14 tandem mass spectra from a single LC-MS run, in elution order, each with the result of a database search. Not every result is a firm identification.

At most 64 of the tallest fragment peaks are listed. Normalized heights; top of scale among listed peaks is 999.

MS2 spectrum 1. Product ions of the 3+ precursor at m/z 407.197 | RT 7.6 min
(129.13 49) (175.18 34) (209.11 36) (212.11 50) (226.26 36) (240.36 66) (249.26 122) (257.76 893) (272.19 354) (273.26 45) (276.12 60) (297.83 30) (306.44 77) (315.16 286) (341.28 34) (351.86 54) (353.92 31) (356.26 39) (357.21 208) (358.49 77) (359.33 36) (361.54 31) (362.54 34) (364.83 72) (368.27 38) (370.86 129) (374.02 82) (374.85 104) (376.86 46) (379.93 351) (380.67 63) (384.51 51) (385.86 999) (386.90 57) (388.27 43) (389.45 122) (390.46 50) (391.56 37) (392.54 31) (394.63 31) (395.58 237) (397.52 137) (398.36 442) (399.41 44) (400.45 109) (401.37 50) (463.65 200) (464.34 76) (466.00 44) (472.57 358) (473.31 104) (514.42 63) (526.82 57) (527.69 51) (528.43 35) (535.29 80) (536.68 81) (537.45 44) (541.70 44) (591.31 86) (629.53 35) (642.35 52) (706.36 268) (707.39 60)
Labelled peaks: y4 2+ = 257.76, y8 2+ = 472.57, y2 = 272.19, y6 2+ = 379.93, y5 2+ = 315.16, b6 = 706.36, y6-H2O 2+ = 370.86, y3 = 400.45, b5 = 591.31, y9 2+ = 536.68, b6 isotope = 707.39, b2 = 276.12, y5 = 629.53, y1 = 175.18
Sequences that fit: {"M(ox)KEGEN(deam)NKPR": 0.98}
Bonds covered: 8 of 9

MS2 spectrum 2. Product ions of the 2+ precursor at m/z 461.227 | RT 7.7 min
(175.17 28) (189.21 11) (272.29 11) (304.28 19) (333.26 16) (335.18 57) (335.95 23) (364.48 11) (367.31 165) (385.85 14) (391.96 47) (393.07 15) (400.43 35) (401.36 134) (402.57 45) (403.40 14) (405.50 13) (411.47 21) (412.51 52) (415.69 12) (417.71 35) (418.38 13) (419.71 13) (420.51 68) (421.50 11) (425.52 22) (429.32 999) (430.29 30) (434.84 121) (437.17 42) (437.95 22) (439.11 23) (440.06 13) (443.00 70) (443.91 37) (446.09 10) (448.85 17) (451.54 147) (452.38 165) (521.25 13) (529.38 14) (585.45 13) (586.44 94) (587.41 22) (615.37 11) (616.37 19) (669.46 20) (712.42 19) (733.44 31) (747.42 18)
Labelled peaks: y6 2+ = 367.31, precursor-H2O 2+ = 452.38, y3 = 401.36, y5 = 586.44, y7 2+ = 417.71, y6 = 733.44, y1 = 175.17, y5 isotope = 587.41
Sequences that fit: {"STM(ox)GKPQ(deam)R": 0.98}
Bonds covered: 5 of 7

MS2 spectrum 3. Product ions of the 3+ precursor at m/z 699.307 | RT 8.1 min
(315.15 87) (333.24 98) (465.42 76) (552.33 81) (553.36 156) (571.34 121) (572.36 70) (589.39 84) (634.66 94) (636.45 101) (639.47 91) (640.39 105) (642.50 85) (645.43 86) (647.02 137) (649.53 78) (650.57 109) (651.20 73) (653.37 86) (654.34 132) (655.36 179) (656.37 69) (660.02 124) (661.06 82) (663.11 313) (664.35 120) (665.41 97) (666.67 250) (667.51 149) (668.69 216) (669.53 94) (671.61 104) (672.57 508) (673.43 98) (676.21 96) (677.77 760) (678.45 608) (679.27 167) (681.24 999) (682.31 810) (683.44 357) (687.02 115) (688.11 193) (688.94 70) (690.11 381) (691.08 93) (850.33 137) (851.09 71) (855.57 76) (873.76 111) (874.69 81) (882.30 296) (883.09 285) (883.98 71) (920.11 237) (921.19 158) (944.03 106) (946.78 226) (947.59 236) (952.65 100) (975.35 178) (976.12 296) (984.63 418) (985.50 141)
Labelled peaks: y16 2+ = 984.63, y6 = 690.11, b14 2+ = 882.30, b16 2+ or y16-H2O 2+ = 975.35, y3 = 333.24, y6 isotope = 691.08, b10 2+ = 639.47, y3-H2O = 315.15, y10 2+ = 589.39, y8-H2O 2+ = 465.42
Sequences that fit: {"KQEEQM(ox)ETEQQ(deam)NKDEGK": 0.50, "KQEEQM(ox)ETEQ(deam)QNKDEGK": 0.30, "KQEEQM(ox)ETEQQN(deam)KDEGK": 0.10}
The site of the modification is ambiguous.

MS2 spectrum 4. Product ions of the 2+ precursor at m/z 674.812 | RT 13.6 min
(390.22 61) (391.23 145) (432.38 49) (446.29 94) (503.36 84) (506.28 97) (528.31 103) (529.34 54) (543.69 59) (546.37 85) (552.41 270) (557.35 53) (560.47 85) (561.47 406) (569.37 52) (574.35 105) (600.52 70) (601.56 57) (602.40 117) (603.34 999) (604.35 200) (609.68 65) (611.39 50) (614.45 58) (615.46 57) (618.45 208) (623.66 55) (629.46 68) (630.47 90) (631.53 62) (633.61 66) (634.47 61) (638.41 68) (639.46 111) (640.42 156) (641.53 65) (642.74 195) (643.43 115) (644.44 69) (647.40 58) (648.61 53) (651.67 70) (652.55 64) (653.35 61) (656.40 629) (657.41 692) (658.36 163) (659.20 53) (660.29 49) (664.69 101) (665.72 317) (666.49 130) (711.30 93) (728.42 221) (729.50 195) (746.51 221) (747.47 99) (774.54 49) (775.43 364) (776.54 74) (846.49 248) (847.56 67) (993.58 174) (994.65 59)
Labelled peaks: y5 = 603.34, b6-H2O or y6-NH3 = 657.41, y10 2+ = 561.47, y7 = 775.43, precursor-H2O 2+ = 665.72, y8 = 846.49, b7-H2O = 728.42, b7 = 746.51, y11 2+ = 618.45, y5 isotope = 604.35, y9 = 993.58, y3 = 391.23, b5 = 574.35, b7 isotope = 747.47, y4 = 506.28, a5 = 546.37, b4 = 503.36, y7 isotope = 776.54, y8 isotope = 847.56, y9 isotope = 994.65, a6 = 647.40, b5-NH3 = 557.35
Sequences that fit: {"INQM(ox)ATAPDSQ(deam)R": 0.95}
Bonds covered: 8 of 11

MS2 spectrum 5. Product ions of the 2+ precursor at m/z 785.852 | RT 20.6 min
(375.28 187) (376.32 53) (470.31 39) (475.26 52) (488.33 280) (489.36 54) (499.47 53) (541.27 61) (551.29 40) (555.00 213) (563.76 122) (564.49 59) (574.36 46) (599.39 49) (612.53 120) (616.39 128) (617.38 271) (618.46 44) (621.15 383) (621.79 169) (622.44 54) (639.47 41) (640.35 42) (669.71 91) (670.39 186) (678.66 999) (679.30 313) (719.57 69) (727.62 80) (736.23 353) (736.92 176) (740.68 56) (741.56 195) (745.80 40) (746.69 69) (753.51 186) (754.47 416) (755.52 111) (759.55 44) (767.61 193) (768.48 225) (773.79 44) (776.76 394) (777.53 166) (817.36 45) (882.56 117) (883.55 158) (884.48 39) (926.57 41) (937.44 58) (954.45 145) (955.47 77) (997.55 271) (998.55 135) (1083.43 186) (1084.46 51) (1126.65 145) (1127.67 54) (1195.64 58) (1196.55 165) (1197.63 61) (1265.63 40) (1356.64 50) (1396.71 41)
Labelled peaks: y11 2+ = 678.66, y6 = 754.47, precursor-H2O 2+ = 776.76, y10 2+ = 621.15, y12 2+ = 736.23, y4 = 488.33, y5 = 617.38, y8 = 997.55, y9-H2O 2+ = 555.00, y3 = 375.28, b9 = 1083.43, b10 = 1196.55, y7 = 883.55, y9 = 1126.65, b8 = 954.45, y8 isotope = 998.55, y9 2+ = 563.76, y10-H2O 2+ = 612.53, y6 isotope = 755.52, b8 isotope = 955.47, b10 isotope = 1197.63, b8-NH3 = 937.44, y4 isotope = 489.36, y9 isotope = 1127.67, y8 2+ = 499.47, y3 isotope = 376.32, b9 isotope = 1084.46, y11 = 1356.64, y5-H2O = 599.39, b5 = 574.36, b7 = 817.36, y5 isotope = 618.46, b12 = 1396.71, b11-H2O = 1265.63, y7 isotope = 884.48, y4-H2O = 470.31
Sequences that fit: {"VDN(deam)DENEHQ(deam)LSLR": 0.85, "VDNDEN(deam)EHQ(deam)LSLR": 0.05}
The site of the modification is ambiguous.
Bonds covered: 11 of 12

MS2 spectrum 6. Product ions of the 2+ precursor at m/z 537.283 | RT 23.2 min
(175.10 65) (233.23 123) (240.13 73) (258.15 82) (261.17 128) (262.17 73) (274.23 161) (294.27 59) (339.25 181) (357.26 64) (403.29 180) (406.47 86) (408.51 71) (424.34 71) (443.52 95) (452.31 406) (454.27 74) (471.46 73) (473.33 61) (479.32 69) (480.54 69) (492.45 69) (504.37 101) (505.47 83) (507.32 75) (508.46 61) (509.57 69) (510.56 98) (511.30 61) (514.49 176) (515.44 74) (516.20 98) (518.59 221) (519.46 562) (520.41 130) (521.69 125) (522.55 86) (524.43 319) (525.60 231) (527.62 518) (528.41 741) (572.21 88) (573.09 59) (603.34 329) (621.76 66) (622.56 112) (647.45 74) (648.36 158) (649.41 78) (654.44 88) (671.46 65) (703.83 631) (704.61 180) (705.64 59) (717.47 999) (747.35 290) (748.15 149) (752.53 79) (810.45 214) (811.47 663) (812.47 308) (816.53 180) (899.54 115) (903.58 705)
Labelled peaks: y6 = 717.47, precursor-H2O 2+ = 528.41, y8 = 903.58, y8 2+ = 452.31, y5 = 603.34, b6-H2O = 524.43, b4-H2O = 339.25, y7 = 816.53, y3 = 403.29, y2 = 274.23, b9 = 899.54, b7-NH3 = 654.44, b3 = 258.15, b5-NH3 = 454.27, b3-H2O = 240.13, b5 = 471.46, y1 = 175.10, b7 = 671.46, b4 = 357.26
Sequences that fit: {"GISVNAEQ(deam)VR": 0.99}
Bonds covered: 7 of 9

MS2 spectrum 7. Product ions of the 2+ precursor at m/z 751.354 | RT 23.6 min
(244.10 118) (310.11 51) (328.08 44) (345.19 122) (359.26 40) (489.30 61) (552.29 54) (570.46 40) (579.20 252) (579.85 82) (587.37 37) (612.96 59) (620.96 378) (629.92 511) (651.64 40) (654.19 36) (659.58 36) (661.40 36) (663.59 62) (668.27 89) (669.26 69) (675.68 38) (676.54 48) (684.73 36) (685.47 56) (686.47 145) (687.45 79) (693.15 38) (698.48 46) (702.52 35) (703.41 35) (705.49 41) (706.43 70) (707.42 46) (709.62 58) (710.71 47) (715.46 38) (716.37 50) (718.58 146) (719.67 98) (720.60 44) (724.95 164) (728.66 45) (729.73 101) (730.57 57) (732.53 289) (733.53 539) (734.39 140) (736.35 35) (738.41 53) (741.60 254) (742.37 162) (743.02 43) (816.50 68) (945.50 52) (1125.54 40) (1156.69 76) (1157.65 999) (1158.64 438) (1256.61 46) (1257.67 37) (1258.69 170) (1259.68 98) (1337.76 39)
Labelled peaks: y10 = 1157.65, y11 2+ = 629.92, y10 isotope = 1158.64, y11-H2O 2+ = 620.96, y10 2+ = 579.20, y11 = 1258.69, b6 = 686.47, b3 = 345.19, b2 = 244.10, y11 isotope = 1259.68, b6-H2O = 668.27, b6 isotope = 687.45, y7 = 816.50, y6-NH3 = 685.47, y8 = 945.50, b11 = 1256.61, b10-H2O = 1125.54, y3 = 359.26, b12-H2O = 1337.76, b11 isotope = 1257.67, y5 = 587.37, y6 = 702.52
Sequences that fit: {"DQTPDENDQ(deam)VIVK": 0.95}
Bonds covered: 8 of 12

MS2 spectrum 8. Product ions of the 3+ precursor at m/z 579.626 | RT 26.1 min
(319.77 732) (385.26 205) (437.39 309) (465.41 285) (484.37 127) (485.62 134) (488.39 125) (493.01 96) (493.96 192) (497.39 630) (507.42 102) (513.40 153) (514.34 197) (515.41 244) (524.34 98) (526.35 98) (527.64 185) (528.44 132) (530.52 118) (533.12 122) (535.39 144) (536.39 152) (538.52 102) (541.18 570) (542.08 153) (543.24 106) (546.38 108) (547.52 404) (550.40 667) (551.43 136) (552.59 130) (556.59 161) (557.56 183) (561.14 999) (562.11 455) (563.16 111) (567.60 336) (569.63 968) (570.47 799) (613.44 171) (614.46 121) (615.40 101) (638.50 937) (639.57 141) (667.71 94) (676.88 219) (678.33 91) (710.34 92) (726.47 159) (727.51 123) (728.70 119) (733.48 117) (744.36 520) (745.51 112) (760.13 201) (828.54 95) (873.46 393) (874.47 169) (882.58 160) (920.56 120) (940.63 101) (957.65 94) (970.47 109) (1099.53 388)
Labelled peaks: y11 2+ = 569.63, y6 = 638.50, y6 2+ = 319.77, b10 2+ = 550.40, y9 2+ = 497.39, b7 = 744.36, b10 = 1099.53, b13 2+ = 676.88, y3 = 385.26, y6 isotope = 639.57, y4 = 484.37, b14 2+ = 733.48, b7 isotope = 745.51, b9 = 970.47, y5-NH3 = 524.34
Sequences that fit: {"THTM(ox)LGSPEQ(deam)PGVIPR": 0.95}
Bonds covered: 7 of 15

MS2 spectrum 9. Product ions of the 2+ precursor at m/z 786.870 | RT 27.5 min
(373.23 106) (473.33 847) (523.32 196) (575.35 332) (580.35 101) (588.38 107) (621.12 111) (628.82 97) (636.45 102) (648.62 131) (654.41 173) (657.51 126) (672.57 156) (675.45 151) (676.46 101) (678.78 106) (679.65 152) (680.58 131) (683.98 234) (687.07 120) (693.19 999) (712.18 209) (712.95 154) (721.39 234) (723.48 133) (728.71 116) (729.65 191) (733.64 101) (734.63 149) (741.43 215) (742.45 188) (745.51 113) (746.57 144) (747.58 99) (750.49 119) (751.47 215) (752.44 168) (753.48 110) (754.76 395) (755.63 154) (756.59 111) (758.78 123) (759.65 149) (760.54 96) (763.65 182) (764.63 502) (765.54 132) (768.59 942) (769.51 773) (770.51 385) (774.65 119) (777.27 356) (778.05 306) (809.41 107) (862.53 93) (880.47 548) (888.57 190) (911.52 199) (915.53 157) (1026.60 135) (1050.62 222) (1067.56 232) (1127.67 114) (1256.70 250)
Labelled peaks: b13 2+ or b7 = 693.19, y8 = 880.47, b8 = 764.63, b12 = 1256.70, y10 = 1050.62, y14 2+ = 751.47, b9 = 911.52, b5 = 523.32, b7-H2O = 675.45, b8-H2O = 746.57, b10 = 1026.60, b8 isotope = 765.54, b11 = 1127.67, y7 = 809.41, b6 = 580.35
Sequences that fit: {"ASHNIGIAM(ox)DTEQGL": 0.99}
Bonds covered: 9 of 14

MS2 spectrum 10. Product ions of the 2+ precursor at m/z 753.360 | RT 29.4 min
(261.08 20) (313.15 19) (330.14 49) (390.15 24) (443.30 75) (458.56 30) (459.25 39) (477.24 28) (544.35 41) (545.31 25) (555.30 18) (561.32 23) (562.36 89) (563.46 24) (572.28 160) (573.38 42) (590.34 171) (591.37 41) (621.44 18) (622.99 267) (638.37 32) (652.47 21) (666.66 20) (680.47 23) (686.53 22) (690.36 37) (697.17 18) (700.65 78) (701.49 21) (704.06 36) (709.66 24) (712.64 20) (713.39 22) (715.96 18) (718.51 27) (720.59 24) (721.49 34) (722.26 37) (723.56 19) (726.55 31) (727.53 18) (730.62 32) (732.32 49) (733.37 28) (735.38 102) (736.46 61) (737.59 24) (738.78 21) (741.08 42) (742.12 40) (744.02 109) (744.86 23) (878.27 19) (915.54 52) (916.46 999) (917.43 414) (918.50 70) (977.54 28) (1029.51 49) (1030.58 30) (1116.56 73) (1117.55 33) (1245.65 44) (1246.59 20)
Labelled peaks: y7 = 916.46, y7 isotope = 917.43, b5 = 590.34, b5-H2O = 572.28, precursor-H2O 2+ = 744.02, a5 = 562.36, y9 = 1116.56, y8 = 1029.51, y10 = 1245.65, b5-H2O isotope = 573.38, b5 isotope = 591.37, y4-NH3 = 544.35, b4-H2O = 459.25, y5 = 690.36, y9 isotope = 1117.55, y8 isotope = 1030.58, b4 = 477.24, b3 = 390.15, y4 = 561.32, y10 isotope = 1246.59
Sequences that fit: {"FLESLPEEEQQ(deam)R": 0.50, "FLESLPEEEQ(deam)QR": 0.50}
The site of the modification is ambiguous.

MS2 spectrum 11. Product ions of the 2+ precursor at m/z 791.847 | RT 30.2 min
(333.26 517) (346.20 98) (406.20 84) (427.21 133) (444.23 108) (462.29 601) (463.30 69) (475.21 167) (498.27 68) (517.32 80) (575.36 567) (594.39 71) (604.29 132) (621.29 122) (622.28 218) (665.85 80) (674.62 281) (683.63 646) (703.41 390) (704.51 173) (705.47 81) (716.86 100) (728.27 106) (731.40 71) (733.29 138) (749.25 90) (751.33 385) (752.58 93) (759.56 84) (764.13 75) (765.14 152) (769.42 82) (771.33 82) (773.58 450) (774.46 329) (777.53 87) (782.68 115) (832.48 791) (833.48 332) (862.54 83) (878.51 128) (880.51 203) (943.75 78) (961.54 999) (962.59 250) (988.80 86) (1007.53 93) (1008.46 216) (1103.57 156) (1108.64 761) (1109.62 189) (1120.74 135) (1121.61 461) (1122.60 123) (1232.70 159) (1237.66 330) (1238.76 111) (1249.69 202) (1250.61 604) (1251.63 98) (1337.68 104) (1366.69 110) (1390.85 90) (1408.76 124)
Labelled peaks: y8 = 961.54, y7 = 832.48, y9 = 1108.64, b10 = 1250.61, y4 = 462.29, y5 = 575.36, y3 = 333.26, b9 = 1121.61, y6 = 703.41, b6 = 751.33, y7 isotope = 833.48, y10 = 1237.66, y8 isotope = 962.59, b5 = 622.28, b8 = 1008.46, b7 = 880.51, y9 isotope = 1109.62, y6 isotope = 704.51, b4 = 475.21, b9-H2O = 1103.57, b6-H2O = 733.29, b5-H2O = 604.29, b12 = 1408.76, b9 isotope = 1122.60, y10 isotope = 1238.76, y11 = 1366.69, b11 = 1337.68, b3 = 346.20, b10 isotope = 1251.63, a5 = 594.39, y4 isotope = 463.30
Sequences that fit: {"SEQ(deam)EFQ(deam)EQLESAR": 0.98}
Bonds covered: 11 of 12

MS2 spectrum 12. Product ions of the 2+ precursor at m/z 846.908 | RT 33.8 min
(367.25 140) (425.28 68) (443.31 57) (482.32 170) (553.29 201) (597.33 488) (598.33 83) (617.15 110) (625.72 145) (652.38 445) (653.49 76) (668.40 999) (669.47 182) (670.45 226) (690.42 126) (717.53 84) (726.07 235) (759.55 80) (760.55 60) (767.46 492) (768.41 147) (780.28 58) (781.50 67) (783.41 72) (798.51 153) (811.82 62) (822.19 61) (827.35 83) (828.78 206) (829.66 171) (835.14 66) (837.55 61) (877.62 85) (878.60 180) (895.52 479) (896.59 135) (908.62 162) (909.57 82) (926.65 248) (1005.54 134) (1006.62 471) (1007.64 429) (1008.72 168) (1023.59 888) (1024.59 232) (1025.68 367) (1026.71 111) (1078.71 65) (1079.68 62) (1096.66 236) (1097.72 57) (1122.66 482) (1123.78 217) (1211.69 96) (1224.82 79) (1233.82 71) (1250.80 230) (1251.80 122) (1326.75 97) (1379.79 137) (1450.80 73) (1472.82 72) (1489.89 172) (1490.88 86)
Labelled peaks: y6 = 668.40, y9 = 1023.59, y7 = 767.46, y5 = 597.33, y10 = 1122.66, y8 = 895.52, b6-H2O = 652.38, b9 = 1025.68, b8 = 926.65, b10 = 1096.66, y13 2+ = 726.07, y9 isotope = 1024.59, y11 = 1250.80, b6 = 670.45, y10 isotope = 1123.78, b5-H2O = 553.29, y6 isotope = 669.47, b13 = 1489.89, y4 = 482.32, b8-H2O = 908.62, b7 = 798.51, y7 isotope = 768.41, y3 = 367.25, y12 = 1379.79, y8 isotope = 896.59, y9-H2O = 1005.54, y12 2+ = 690.42, y11 isotope = 1251.80, b9 isotope = 1026.71, b12 = 1326.75, b11 = 1211.69, b13 isotope = 1490.88, y5 isotope = 598.33, y13 = 1450.80, b13-NH3 = 1472.82, y11-NH3 = 1233.82, b4-H2O = 425.28, b7-NH3 = 781.50, b10-H2O = 1078.71, b10 isotope = 1097.72, b4 = 443.31
Sequences that fit: {"ELAQ(deam)QVQQVADDYGK": 0.95}
Bonds covered: 12 of 14

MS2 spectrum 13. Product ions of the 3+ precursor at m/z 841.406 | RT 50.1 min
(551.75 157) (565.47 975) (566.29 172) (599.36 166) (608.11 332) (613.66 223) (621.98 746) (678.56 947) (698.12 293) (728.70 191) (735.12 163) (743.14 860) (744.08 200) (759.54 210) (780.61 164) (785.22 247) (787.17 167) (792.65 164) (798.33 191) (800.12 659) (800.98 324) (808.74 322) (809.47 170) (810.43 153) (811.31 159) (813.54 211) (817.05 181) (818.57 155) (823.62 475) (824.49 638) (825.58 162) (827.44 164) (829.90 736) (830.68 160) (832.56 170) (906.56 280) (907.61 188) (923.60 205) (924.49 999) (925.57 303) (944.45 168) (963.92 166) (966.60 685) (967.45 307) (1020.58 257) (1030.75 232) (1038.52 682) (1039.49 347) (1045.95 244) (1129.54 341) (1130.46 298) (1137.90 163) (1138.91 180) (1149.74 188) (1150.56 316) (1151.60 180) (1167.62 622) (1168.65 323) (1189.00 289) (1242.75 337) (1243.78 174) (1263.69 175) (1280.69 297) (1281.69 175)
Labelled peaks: y8 = 924.49, b9 2+ = 565.47, b11 2+ = 678.56, b12 2+ = 743.14, b10 2+ = 621.98, y9 = 1038.52, b13 2+ = 800.12, y10 = 1167.62, y9 isotope = 1039.49, b9 = 1129.54, b10 = 1242.75, y10 isotope = 1168.65, y8 isotope = 925.57, b9 isotope = 1130.46, y11 = 1280.69, y11 isotope = 1281.69, b10 isotope = 1243.78, b7 = 944.45, y7 = 827.44
Sequences that fit: {"NHM(ox)WIFVNALIENPTFDSQ(deam)TK": 0.70, "NHMW(ox)IFVNALIENPTFDSQ(deam)TK": 0.15}
The site of the modification is ambiguous.

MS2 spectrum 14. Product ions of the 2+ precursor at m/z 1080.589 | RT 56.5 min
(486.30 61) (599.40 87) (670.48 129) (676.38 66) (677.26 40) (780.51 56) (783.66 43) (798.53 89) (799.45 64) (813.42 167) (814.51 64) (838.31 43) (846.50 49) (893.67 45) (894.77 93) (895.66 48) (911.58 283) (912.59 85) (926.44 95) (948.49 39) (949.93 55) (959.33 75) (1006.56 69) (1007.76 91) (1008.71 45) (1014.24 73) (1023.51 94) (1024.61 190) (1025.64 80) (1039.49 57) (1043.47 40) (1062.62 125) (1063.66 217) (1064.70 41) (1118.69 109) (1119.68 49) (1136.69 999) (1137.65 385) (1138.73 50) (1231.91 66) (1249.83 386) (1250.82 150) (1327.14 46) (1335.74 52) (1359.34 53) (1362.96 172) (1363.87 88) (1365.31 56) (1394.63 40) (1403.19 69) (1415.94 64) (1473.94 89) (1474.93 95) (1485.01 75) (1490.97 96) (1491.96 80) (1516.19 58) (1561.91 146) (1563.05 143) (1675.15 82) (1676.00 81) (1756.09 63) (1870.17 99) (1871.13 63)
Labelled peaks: y11 = 1136.69, y12 = 1249.83, y11 isotope = 1137.65, b8 = 911.58, b9 = 1024.61, y13 = 1362.96, y8 = 813.42, y12 isotope = 1250.82, y15 = 1561.91, y15 isotope = 1563.05, b6 = 670.48, y11-H2O = 1118.69, b17 = 1870.17, y14 = 1490.97, y14-NH3 isotope = 1474.93, y9 = 926.44, y19 2+ = 1023.51, y17 2+ = 894.77, b19 2+ or b9-NH3 = 1007.76, b7 = 798.53, y14-NH3 = 1473.94, y13 isotope = 1363.87, b5 = 599.40, b8 isotope = 912.59, y16 = 1675.15, y16 isotope = 1676.00, b9 isotope = 1025.64, y14 isotope = 1491.96, b13 = 1485.01, y19-H2O 2+ = 1014.24, b9-H2O = 1006.56, y12-H2O = 1231.91, y7 = 676.38, y8 isotope = 814.51, b17 isotope = 1871.13, b4 = 486.30, y10 = 1039.49, b7-H2O = 780.51, b8-H2O = 893.67, y16 2+ = 838.31
Sequences that fit: {"DEQILAQLLPLLHGNVN(deam)GSK": 0.75, "DEQILAQLLPLLHGN(deam)VNGSK": 0.25}
The site of the modification is ambiguous.

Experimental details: The specimen is from Homo sapiens. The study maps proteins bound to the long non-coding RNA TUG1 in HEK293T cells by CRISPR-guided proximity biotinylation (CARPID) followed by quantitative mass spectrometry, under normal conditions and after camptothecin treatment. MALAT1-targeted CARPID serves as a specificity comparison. Recorded for this sample: strain: HEK293T; material: cells; treatment: bait: MALAT1-targeting guide RNA; method: CARPID proximity labelling, LC-MS/MS. The peptides result from digestion with trypsin. MS2 resolution: low (0.5 m/z tolerance).